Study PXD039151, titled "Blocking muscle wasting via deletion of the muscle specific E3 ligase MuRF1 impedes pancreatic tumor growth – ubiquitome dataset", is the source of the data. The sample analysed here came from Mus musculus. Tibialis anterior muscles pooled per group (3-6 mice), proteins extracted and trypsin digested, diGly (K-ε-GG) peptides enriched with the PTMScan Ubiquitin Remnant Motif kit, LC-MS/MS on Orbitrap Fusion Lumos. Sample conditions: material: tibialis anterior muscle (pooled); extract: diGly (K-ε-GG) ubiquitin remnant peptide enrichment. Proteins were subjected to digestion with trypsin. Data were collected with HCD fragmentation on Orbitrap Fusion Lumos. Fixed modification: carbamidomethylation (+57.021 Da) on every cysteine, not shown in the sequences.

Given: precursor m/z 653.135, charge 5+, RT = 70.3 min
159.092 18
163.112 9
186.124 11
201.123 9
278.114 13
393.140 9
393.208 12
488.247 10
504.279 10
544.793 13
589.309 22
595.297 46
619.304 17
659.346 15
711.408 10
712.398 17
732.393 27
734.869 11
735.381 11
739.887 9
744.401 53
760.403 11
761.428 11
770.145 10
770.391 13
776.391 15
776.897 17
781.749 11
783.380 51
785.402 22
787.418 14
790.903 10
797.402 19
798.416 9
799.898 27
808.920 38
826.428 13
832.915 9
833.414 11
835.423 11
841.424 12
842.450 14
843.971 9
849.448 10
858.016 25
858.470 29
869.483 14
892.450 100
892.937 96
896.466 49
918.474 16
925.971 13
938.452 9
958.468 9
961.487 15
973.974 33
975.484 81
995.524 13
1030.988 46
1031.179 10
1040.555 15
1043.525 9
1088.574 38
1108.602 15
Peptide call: AKEEFQELLLEYSELFYELELDAKPSK (0.60)
Interpreted peaks: b8 at 975.484, b8^2 at 488.247, b9 at 1088.574, b9^2 at 544.793, b13^2 at 790.903, y8-H2O at 869.483, y14-NH3^2 at 832.915, b8-NH3 at 958.468, y14-NH3^2 iso1 at 833.414